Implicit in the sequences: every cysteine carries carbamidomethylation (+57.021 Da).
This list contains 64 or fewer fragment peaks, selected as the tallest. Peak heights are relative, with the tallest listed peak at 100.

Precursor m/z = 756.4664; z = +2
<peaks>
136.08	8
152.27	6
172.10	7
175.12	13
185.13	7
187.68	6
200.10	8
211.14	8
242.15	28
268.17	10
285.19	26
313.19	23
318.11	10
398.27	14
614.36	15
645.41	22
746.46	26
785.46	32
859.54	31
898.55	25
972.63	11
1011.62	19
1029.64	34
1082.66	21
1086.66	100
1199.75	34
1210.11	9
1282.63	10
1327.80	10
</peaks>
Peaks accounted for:
- y1, 175.12
- y5, 645.41
- y6, 746.46
- y7, 859.54
- y8, 972.63
- y9, 1029.64
- y10, 1086.66
- y11, 1199.75
- y13, 1327.80
- b2, 185.13
- b3, 242.15
- b4, 313.19
- y9-H2O, 1011.62
- a4, 285.19
- AGA internal, 200.10
- PL internal, 211.14
Suggested sequence: IAGALGGLLTPLFLR
Estimated probability: 0.99
Mods: none; Molecular formula: C72H122N18O17; Calculated monoisotopic mass: 1510.9235 Da; Precursor error: -3.5 ppm; Share of listed intensity explained: 70%; Organism: Homo sapiens; Neutral mass: 1510.918 Da

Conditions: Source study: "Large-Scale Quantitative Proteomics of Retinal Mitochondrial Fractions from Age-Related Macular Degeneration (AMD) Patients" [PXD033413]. The analysed material came from Homo sapiens. Experimental condition: material: retinal pigment epithelium, organelle-enriched fraction; clinical group: early AMD (Minnesota Grading System stage 2). Protease for the digest: trypsin. MS used: Orbitrap Fusion Lumos.